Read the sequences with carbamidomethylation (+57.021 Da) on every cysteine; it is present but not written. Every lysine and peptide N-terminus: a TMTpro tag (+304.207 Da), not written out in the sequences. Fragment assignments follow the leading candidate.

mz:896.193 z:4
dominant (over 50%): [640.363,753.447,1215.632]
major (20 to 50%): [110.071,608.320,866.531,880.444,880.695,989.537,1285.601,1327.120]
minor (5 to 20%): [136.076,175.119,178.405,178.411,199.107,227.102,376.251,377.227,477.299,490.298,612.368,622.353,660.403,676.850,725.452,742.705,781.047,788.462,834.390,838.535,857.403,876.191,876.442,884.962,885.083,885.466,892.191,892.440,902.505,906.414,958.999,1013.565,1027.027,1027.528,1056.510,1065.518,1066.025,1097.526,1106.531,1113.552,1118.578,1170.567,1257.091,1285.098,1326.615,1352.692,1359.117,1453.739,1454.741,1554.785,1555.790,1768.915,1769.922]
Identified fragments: 110.071 -> imm. H; 136.076 -> imm. Y; 175.119 -> y1; 199.107 -> int. PE-CO; 227.102 -> int. PE; 376.251 -> b1; 477.299 -> b2; 490.298 -> y4; 608.320 -> y11²⁺; 612.368 -> a3; 622.353 -> b3-H2O; 640.363 -> b3; 660.403 -> y6; 676.850 -> y12²⁺; 725.452 -> a4; 753.447 -> b4; 788.462 -> y7; 838.535 -> a5; 866.531 -> b5; 876.442 -> y16-NH3²⁺; 884.962 -> y16²⁺; 885.466 -> y16²⁺ M+1; 902.505 -> y8; 989.537 -> y9; 1013.565 -> b6; 1027.027 -> y18²⁺; 1106.531 -> b18-H2O²⁺; 1118.578 -> y10; 1170.567 -> y21²⁺; 1215.632 -> y11; 1285.098 -> y24²⁺; 1352.692 -> y12; 1453.739 -> y13; 1454.741 -> y13 M+1; 1554.785 -> y14; 1555.790 -> y14 M+1; 1768.915 -> y16; 1769.922 -> y16 M+1
Candidates: {"ATYLIM(ox)GGDDGDHFTITTHPESNQGILTTR": 0.99}
Formula: C148[13C]7H242N40[15N]2O53S
Theoretical neutral mass: 3580.7429 Da
Backbone bonds with an ion: 20 of 29
From protein: Cadherin-3 (CDH3, P22223)
Protein positions: 364-393
Protein's organism: Homo sapiens
Order not shown by the fragments: G7-D9, D10-D12, H13-F14, T15-I16, G25-I26, L27-T29

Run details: In terms of species, the sample is from Homo sapiens. The sample: strain: HCT116; material: cell lysate; extract: soluble fraction after 48-58 °C heat gradient; multiplexed treatments: water control, O-acetyl-ADP-ribose, ADP-ribose, nicotinamide, NAD, AMP (1 mM each). Cleavage enzyme: trypsin. The mass spectrometer used was Orbitrap Fusion Lumos, with HCD as the fragmentation method.